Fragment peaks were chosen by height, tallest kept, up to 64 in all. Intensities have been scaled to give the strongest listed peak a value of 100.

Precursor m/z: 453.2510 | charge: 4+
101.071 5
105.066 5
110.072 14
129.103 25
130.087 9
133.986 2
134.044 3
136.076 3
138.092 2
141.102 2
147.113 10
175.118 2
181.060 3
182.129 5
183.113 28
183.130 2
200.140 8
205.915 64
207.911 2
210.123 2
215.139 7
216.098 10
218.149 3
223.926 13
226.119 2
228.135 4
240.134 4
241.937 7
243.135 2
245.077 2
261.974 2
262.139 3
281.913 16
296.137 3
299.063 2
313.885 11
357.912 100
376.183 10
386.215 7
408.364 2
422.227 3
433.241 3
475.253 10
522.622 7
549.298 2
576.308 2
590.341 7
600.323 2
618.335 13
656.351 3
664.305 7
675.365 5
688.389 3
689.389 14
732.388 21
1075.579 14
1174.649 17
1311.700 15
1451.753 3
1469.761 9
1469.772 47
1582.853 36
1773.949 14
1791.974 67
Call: QVLGTHVSQKGSLVNDK, probability 0.99
Modified residues: none; Precursor error: +0.2 ppm; Intensity explained: 39%; Cleavages seen: 11 of 16; Residues whose order the peaks leave open: Q1-V2, G4-T5, S8-K10, S12-L13
Fragment matches: 147.113 [y1] | 262.139 [y2] | 376.183 [y3] | 475.253 [y4] | 675.365 [y6] | 732.388 [y7] | 1075.579 [y10] | 1174.649 [y11] | 1311.700 [y12] | 656.351 [y12 2+] | 1469.772 [y14] | 1582.853 [y15] | 228.135 [b2] | 129.103 [y1-H2O] | 130.087 [y1-NH3] | 422.227 [y8-NH3 2+] | 1451.753 [y14-H2O] | 210.123 [b2-H2O] | 618.335 [b6-H2O] | 101.071 [a1] | 200.140 [a2] | 296.137 [GTH internal] | 110.072 [imm. H]

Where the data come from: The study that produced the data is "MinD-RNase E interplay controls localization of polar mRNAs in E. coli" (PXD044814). The sample under study is from Escherichia coli. The sample: strain: chi1488 (minicell-producing); material: minicells (cell poles); extract: anti-GFP pull-down of MS2-GFP-bound RNA, on-bead tryptic digest. Peptides were generated by digestion with trypsin. The mass spectrometer used for acquisition was Q Exactive Plus. Note that fragments of known charge are reported as if singly charged.